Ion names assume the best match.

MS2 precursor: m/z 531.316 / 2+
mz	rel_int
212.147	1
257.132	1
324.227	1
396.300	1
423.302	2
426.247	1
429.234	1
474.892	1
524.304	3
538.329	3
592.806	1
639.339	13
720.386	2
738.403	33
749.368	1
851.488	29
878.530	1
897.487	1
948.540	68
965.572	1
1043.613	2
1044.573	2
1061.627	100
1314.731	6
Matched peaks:
- 1061.627: precursor
- 948.540: y7
- 738.403: y5
- 851.488: y6
- 639.339: y4
- 538.329: b5
- 524.304: y3
- 423.302: b4
- 720.386: y5-H2O
- 324.227: b3
- 429.234: internal VDK(+86.04)
- 426.247: y6²⁺
Proposed peptide: LPIVDK(+86.04)YK
Confidence: 80%
Alternative assignments: LPIVDKYK(+86.04) - 10%
Neutral mass: 1060.617 Da

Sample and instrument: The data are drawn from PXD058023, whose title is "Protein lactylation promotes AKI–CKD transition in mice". Organism(s): Mus musculus. Sample details: material: kidney. Proteins were digested with trypsin. MS/MS acquired on timsTOF Pro. Fragments with a clear isotope pattern were recalculated as singly charged ions.